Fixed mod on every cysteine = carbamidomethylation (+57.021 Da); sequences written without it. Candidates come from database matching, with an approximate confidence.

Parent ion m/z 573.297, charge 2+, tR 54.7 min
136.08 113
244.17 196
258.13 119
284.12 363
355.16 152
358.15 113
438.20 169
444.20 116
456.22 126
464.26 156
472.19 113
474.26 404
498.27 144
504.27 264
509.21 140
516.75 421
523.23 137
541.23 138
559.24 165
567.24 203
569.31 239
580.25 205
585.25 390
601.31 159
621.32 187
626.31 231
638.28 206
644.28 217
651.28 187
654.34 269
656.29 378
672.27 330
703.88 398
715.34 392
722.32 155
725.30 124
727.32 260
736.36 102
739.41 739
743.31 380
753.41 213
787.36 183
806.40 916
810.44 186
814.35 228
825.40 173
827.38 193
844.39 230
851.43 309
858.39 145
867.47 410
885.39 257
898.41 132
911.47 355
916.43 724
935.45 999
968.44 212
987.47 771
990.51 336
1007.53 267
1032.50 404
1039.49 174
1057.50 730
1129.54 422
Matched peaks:
474.26 y4
621.32 y5 +F
806.40 y7 +GQ
935.45 y8 +E
1032.50 y9 +P
516.75 y9^2
ID: IPEGQFPTEK (confidence 99%)
Formula: C52H80N12O17
Cleavages seen: 5 of 9
From protein: SAG-related sequence SRS30A (TGVEG_273130, V4ZLN9)
Location: 323-332
Species: Toxoplasma gondii
Residues the ladder does not order: G4-Q5, P7-K10

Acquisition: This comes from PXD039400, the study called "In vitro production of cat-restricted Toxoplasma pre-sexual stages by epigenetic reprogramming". The study covers Homo sapiens and Toxoplasma gondii RH. Experimental condition: strain: RH AP2XII-1 mAID / AP2XI-2 mAID; material: infected human foreskin fibroblast cells; genotype: AP2XII-1 and AP2XI-2 conditional double knockdown (auxin-inducible degron); treatment: indole-3-acetic acid (AP2 depletion); time: 48 h; medium: DMEM with 10% fetal bovine serum. Proteolysis: trypsin. For these measurements the instrument was Q Exactive HF.